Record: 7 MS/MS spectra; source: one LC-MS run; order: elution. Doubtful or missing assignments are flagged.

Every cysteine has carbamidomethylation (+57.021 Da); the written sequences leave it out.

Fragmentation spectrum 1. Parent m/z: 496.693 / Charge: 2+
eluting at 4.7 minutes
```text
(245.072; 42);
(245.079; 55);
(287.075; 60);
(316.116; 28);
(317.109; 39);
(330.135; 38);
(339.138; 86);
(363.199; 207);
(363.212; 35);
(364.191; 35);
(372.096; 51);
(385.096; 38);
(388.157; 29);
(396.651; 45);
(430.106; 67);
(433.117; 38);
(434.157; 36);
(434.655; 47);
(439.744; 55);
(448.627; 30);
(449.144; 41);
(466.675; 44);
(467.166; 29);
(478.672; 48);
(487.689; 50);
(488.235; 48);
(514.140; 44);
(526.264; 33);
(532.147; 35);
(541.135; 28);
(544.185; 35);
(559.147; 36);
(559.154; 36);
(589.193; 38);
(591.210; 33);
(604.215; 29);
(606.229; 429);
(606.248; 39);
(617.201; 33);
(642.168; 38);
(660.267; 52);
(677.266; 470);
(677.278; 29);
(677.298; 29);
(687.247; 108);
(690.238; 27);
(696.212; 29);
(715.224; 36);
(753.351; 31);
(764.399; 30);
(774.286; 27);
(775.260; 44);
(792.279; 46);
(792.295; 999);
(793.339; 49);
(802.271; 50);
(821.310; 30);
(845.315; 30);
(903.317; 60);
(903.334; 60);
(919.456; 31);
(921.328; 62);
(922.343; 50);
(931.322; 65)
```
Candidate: AEDAY(+79.97)TSR - firm
Mods: phosphorylation on Y5 | Bond coverage: 4 of 7 | Taxon: Homo sapiens
What each peak is: 363.199: y3 +TSR, 606.229: y4 +Y(+79.97), 677.266: y5 +A, 339.138: y5^2, 792.295: y6 +D, 396.651: y6^2, 316.116: b3 +AED, 330.135: y5-18^2, 774.286: y6-18, 487.689: p-18^2, 245.079: internal ED, 559.147: internal EDAY(+79.97)

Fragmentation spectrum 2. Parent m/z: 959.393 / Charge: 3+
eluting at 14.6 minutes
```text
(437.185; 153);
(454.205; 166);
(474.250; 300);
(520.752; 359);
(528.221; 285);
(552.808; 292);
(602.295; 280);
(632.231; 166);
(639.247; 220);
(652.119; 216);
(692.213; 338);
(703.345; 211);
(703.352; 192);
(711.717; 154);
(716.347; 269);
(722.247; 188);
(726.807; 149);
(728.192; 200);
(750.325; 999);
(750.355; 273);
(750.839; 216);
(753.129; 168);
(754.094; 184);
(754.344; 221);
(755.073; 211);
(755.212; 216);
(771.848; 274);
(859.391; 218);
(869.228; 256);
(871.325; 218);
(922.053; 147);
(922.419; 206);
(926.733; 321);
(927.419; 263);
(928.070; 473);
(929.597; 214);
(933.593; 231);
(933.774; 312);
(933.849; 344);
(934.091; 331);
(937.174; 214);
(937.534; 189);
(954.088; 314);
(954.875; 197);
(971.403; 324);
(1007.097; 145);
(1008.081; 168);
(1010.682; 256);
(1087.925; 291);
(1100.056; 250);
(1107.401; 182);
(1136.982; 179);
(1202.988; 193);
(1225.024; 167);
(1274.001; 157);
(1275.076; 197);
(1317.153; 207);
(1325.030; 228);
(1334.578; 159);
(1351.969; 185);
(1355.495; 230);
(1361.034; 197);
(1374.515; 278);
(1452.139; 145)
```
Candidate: NNTAAETEDDES(+79.97)DGEDRGGGTSGSLRR - speculative; NNTAAETEDDESDGEDRGGGTSGS(+79.97)LRR - speculative; NNTAAETEDDESDGEDRGGGTS(+79.97)GSLRR - speculative; NNTAAETEDDESDGEDRGGGT(+79.97)SGSLRR - speculative
What each peak is, taking the likeliest candidate: 474.250: y10^2, 1087.925: y20^2, 1202.988: y22^2 +ET, 1274.001: y24^2 +AA, 859.391: y17-98^2, 1225.024: y24-98^2, 454.205: b5-18, 1374.515: b13-98, 926.733: p-98^3

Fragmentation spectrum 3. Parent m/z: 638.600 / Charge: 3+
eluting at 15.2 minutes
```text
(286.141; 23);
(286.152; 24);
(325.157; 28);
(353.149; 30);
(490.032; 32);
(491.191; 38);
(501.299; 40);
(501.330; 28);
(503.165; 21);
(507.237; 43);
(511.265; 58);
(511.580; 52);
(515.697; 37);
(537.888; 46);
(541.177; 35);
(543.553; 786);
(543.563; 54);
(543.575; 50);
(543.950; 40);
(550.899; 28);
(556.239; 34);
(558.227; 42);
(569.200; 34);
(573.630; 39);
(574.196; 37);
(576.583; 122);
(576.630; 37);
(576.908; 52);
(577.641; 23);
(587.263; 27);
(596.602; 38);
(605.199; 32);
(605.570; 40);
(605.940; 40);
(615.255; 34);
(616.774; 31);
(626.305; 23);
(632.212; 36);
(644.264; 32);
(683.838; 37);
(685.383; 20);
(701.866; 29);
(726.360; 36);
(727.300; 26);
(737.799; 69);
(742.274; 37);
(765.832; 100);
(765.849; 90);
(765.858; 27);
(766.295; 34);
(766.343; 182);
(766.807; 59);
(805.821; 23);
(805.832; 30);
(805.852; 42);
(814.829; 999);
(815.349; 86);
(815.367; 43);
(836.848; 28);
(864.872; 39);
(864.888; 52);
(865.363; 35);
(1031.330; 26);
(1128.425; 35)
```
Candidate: GEVPGGSAHY(+79.97)GGPS(+79.97)PEKK - fair; GEVPGGS(+79.97)AHY(+79.97)GGPSPEKK - speculative
Taxon: Homo sapiens
What each peak is, taking the likeliest candidate: 501.299: y4, 737.799: y13^2, 766.295: y14^2 +G, 814.829: y15^2 +P, 543.553: y15^3, 286.141: b3 +GEV, 616.774: y11-98^2, 765.849: y15-98^2, 805.821: y15-18^2, 815.367: y16-98^2, 605.940: p-98^3

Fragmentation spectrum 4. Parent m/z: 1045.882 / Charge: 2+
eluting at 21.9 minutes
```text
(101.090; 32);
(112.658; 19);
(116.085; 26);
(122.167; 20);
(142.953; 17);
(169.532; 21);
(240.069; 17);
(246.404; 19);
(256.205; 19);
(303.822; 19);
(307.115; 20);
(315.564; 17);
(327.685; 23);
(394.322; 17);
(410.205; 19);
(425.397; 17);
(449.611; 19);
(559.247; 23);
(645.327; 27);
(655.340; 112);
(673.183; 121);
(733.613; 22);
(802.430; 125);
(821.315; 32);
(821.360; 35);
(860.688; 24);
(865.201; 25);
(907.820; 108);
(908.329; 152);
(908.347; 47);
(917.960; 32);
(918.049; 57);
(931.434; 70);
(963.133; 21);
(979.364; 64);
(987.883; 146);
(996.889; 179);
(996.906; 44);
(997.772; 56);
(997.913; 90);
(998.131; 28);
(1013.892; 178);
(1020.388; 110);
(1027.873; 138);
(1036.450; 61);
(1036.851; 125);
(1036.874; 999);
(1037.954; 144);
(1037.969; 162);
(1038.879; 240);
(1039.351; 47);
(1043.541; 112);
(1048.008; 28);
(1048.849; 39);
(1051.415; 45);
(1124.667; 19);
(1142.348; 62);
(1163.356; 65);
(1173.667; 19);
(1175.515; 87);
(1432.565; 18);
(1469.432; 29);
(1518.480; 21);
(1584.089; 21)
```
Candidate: EFGDGS(+79.97)DENEM(+15.99)EEHELK - good
Mods: phosphorylation on S6 and oxidation on M11 | Bond coverage: 4 of 16 | Taxon: Homo sapiens
What each peak is: 655.340: y5, 931.434: y7 +M(+15.99)E, 907.820: y15^2, 673.183: b6, 1142.348: b10-18, 996.889: p-98^2, 1036.874: p-18^2, 908.329: y15^2 M+1

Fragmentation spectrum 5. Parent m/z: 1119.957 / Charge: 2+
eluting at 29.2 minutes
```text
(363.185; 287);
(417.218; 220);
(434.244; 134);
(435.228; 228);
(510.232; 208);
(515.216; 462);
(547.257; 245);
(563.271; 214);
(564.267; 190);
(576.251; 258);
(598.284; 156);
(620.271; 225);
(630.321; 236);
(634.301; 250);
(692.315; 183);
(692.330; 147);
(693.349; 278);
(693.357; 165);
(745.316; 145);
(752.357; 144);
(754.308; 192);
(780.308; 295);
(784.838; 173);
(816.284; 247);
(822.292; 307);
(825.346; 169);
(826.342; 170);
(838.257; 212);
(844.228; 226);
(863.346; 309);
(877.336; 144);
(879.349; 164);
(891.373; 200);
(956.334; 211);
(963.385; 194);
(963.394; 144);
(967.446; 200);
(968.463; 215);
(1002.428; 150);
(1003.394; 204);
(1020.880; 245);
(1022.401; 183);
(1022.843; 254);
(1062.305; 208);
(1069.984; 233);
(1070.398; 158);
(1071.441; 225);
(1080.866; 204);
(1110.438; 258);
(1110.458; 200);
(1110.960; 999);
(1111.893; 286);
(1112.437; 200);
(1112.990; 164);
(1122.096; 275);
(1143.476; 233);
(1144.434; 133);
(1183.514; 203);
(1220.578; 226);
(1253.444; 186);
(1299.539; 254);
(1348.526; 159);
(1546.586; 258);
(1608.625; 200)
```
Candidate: QQQFTEEEDNLY(+79.97)AEASEK - good
Mods: phosphorylation on Y12 | Bond coverage: 5 of 17 | Taxon: Homo sapiens
What each peak is: 363.185: y3 +SEK, 563.271: y5 +EA, 634.301: y6 +A, 877.336: y7 +Y(+79.97), 1348.526: y11, 891.373: b7, 515.216: b4-17, 745.316: b6-17, 1002.428: b8-18, 1003.394: b8-17, 1110.960: p-18^2
Likely co-fragmented peptide: VVDYSQFQESDDADEDYGR (2+), giving 510.232: y4, 564.267: b5, 967.446: b8, 1183.514: b10, 1546.586: y13

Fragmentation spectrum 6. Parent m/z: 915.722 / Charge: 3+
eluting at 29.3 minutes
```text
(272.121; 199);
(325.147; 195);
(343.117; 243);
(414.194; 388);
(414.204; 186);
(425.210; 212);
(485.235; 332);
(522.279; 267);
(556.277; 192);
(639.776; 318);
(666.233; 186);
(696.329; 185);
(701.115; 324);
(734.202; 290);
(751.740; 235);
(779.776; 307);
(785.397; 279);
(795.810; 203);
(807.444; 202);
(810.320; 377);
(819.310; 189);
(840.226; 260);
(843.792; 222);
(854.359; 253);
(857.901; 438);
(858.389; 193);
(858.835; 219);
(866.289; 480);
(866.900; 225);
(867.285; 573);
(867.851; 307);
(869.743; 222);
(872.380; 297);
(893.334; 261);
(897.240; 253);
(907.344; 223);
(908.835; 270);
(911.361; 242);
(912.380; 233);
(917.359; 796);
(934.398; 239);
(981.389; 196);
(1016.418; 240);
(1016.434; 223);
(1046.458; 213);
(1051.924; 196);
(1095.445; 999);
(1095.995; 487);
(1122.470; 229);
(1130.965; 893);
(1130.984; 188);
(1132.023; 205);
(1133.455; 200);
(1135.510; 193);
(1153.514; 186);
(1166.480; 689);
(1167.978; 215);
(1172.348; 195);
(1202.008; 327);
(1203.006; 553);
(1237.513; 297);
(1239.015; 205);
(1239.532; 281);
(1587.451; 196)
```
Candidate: (+42.01)-AASAAAASAAAASAASGS(+79.97)PGPGEGS(+79.97)AGGEKR - tentative; (+42.01)-AASAAAASAAAASAAS(+79.97)GSPGPGEGS(+79.97)AGGEKR - speculative; (+42.01)-AASAAAASAAAAS(+79.97)AASGSPGPGEGS(+79.97)AGGEKR - speculative
Taxon: Homo sapiens
What each peak is, taking the likeliest candidate: 639.776: y13^2, 1016.418: y22^2, 1051.924: y23^2 +A, 1095.445: y24^2 +S, 1130.965: y25^2 +A, 1166.480: y26^2 +A, 1202.008: y27^2 +A, 1237.513: y28^2 +A, 854.359: y29^3 +S, 272.121: b3 +(+42.01)-AAS, 414.194: b5 +AA, 485.235: b6 +A, 556.277: b7 +A, 1046.458: y24-98^2, 1122.470: y25-17^2, 325.147: b4-18, 696.329: b9-18

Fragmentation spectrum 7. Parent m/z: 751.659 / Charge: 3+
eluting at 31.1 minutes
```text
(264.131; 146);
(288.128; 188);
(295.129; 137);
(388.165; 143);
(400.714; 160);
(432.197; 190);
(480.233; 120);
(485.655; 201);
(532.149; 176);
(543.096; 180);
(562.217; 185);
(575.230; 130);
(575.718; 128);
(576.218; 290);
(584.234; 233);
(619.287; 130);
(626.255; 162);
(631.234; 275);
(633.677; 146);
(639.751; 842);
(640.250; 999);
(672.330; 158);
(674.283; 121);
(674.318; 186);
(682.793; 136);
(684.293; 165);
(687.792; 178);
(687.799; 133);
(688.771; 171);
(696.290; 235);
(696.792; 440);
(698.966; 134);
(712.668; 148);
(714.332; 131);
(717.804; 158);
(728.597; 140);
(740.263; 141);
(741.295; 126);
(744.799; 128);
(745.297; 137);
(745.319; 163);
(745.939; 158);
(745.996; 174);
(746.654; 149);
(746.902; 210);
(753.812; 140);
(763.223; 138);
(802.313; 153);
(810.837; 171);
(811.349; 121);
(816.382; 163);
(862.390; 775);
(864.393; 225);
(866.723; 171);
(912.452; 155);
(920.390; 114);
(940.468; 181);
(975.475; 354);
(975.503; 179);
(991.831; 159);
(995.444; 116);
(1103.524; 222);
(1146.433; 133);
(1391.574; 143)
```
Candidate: ANNLHS(+79.97)GDNFQLNDSEIER - good
Mods: phosphorylation on S6 | Bond coverage: 3 of 18 | Taxon: Homo sapiens
What each peak is: 862.390: y7, 975.475: y8 +L, 1103.524: y9 +Q, 575.718: b10^2, 639.751: b11^2 +Q, 1391.574: b12 +L, 696.290: b12^2, 674.318: y11-17^2, 619.287: b6-98, 631.234: b11-17^2, 744.799: b13-17^2, 802.313: b14-17^2, 640.250: b11^2 M+1, 745.297: b13-17^2 M+1

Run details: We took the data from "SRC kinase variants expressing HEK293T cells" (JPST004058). The sample originates from Homo sapiens. The sample: strain: HEK293T; material: cell lysate; extract: TiO2 phosphopeptide enrichment. The peptides result from digestion with trypsin.